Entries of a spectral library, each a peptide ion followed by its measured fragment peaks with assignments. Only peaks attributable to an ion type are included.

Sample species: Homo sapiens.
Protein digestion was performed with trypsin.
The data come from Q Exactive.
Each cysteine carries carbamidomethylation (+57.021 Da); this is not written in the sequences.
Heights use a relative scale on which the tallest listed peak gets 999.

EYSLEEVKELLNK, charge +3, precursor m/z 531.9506
<pre>
(147.11,430) = y1
(261.15,626) = y2
(265.12,712) = a2
(275.10,374) = b2-H2O
(542.31,642) = y9-H2O^2+
(551.31,974) = y9^2+
(607.85,424) = y10^2+
(616.37,441) = y5
(651.37,999) = y11^2+
(744.46,511) = y6
(843.53,282) = y7
</pre>
Confidence: 99%

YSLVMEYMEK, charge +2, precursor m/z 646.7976
<pre>
(147.11,221) = y1
(173.13,142) = int(SL-CO)
(185.16,289) = int(LV-CO)
(201.12,193) = int(SL)
(213.16,138) = int(LV)
(223.11,585) = a2
(233.09,394) = b2-H2O
(251.10,452) = b2
(258.14,187) = y2-H2O
(261.09,267) = int(ME)
(276.15,192) = y2
(346.18,614) = b3-H2O
(364.18,158) = b3
(407.19,281) = y3
(424.15,371) = int(MEY)
(570.26,406) = y4
(699.30,249) = y5
(830.34,999) = y6
(929.41,617) = y7
(1042.49,289) = y8
(1129.52,296) = y9
</pre>
Confidence: 99%

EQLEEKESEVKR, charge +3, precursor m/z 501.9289
<pre>
(175.12,731) = y1
(240.10,664) = b2-H2O
(303.21,220) = y2
(402.28,331) = y3
(438.25,357) = y7^2+
(493.77,297) = y8-H2O^2+
(494.27,343) = y8-NH3^2+
(495.92,718) = prec-H2O^3+
(558.29,745) = y9-H2O^2+
(567.29,314) = y9^2+
(567.79,372) = y9^2+ 13C
(618.35,483) = y5
(623.84,999) = y10^2+
(747.40,494) = y6
(875.50,206) = y7
</pre>
Confidence: 99%